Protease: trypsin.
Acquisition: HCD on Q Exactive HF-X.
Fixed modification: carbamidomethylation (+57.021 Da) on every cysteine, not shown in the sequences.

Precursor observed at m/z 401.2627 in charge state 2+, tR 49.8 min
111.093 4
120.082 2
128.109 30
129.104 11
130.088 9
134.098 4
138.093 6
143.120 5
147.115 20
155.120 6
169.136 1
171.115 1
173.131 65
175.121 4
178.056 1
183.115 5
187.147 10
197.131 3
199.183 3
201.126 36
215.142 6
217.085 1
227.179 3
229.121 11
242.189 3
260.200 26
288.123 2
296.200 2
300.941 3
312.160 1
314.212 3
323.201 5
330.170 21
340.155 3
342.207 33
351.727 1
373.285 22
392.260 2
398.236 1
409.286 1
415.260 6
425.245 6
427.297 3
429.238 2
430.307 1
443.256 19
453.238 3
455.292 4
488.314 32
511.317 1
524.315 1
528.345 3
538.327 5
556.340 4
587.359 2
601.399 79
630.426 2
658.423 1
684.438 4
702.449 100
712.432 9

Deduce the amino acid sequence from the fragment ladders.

Precursor m/z 401.2627, charge 2+, neutral mass 800.511 Da.

y series, read from the C-terminus, beginning at water plus a proton (19.018):
y1 147.115: +128.097 = K
y2 260.200: +113.085 = L/I
y3 373.285: +113.085 = L/I
y4 488.314: +115.029 = D
y5 601.399: +113.085 = L/I
y6 702.449: +101.050 = T
Difference between MH+ and the last y ion: 99.07 = V

b ladder from the N-terminus, baseline proton = 1.007:
b2 201.126: +200.119 = possibly L/I + S, or T + V (order not shown)
b3 314.212: +113.086 = L/I
b4 429.238: +115.026 = D
Subtract the last b ion from the whole peptide (MH+, less water): 354.27 = a gap, not read here

The matching sequence is VTIDLLK, which has a calculated mass of 800.501 Da. Note that the steps do not separate L from I.

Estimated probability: 0.99
Explained peaks:
129.104: y1-H2O
130.088: y1-NH3
147.115: y1
173.131: a2
183.115: b2-H2O
187.147: internal-TI-CO
197.131: internal-TI-H2O
199.183: internal-LL-CO
201.126: b2
215.142: internal-TI
227.179: internal-LL
229.121: internal-ID
242.189: y2-H2O
260.200: y2
296.200: b3-H2O
312.160: internal-TID-H2O
314.212: b3
330.170: internal-TID
342.207: internal-IDL
351.727: y6^2+
373.285: y3
392.260: precursor-H2O^2+
429.238: b4
443.256: internal-TIDL
455.292: internal-IDLL
488.314: y4
524.315: b5-H2O
601.399: y5
684.438: y6-H2O
702.449: y6